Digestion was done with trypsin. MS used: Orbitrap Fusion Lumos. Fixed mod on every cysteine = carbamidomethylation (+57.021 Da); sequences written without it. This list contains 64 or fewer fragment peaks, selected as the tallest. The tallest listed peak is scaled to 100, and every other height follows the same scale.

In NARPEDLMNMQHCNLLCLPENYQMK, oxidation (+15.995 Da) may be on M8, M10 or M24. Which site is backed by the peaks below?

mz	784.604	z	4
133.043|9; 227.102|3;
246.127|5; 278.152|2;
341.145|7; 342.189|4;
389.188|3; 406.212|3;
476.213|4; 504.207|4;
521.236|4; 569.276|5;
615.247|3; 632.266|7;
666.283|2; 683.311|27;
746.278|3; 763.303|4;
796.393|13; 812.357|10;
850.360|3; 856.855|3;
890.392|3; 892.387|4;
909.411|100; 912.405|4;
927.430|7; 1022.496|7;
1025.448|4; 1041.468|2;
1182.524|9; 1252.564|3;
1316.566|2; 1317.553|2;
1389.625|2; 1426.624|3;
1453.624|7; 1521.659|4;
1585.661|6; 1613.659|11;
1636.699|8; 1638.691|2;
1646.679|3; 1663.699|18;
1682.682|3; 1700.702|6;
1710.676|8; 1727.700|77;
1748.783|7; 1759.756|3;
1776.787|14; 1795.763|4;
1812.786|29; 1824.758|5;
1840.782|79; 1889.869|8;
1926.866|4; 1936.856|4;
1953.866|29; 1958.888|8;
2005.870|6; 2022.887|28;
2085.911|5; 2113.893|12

Placement on M10 fits b9++ at 521.236, b8 at 927.430 and b9 at 1041.468; placement on M8 does not. b14 at 1727.700, b15 at 1840.782 and b16 at 1953.866 can be matched with the modification on M10, but not with it on M24. So it is M10: NARPEDLMNM[Oxidation]QHCNLLCLPENYQMK.

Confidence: 95%
Ions assigned:
278.152  y2
406.212  y3
569.276  y4
812.357  y6
909.411  y7
1022.496  y8
1182.524  y9
342.189  b3
683.311  b6
796.393  b7
927.430  b8
1041.468  b9
521.236  b9++
1316.566  b11
1453.624  b12
1613.659  b13
1727.700  b14
1840.782  b15
1953.866  b16
2113.893  b17
389.188  y3-NH3
892.387  y7-NH3
666.283  b6-NH3
1252.564  b11-CH4SO
1389.625  b12-CH4SO
1663.699  b14-CH4SO
1710.676  b14-NH3
1776.787  b15-CH4SO
1889.869  b16-CH4SO
1936.856  b16-NH3
1585.661  a13
1812.786  a15
2085.911  a17
227.102  internal PE
341.145  internal PEN
504.207  internal PENY
632.266  internal PENYQ
763.303  internal PENYQM
133.043  imm(C(cam))